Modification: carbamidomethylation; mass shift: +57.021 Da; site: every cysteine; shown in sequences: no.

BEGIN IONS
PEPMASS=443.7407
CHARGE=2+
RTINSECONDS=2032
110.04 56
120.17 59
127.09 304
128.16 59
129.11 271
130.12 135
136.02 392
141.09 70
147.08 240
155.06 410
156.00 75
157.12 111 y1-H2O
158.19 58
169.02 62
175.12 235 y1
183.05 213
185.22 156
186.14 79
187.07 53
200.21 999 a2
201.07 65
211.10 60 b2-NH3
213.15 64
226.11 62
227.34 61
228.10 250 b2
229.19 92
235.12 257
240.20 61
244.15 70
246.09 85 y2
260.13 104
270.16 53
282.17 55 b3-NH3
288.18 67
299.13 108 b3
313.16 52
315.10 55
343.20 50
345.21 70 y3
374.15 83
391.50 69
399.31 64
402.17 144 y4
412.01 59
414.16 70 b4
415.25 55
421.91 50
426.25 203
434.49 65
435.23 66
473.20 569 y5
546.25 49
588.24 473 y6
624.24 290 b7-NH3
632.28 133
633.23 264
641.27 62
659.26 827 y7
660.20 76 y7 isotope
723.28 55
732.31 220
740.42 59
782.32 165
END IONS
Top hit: NLADAGVAR
Match probability: 0.99
Modifications: none; Elemental formula: C36H63N13O13; Theoretical neutral mass: 885.4668 Da; Explained intensity: 44%; Cleavages seen: 7 of 8; Precursor neutral mass: 885.467 Da; Residues the ladder does not order: N1-L2

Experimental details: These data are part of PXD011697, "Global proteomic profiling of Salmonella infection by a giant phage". The sample comes from Salmonella phage SPN3US. The sample: material: cells; medium: M9CA medium with glucose. Digestion was done with trypsin. Instrument: Orbitrap Fusion Lumos. Fragments were measured at unit resolution, so match them within 0.5 m/z.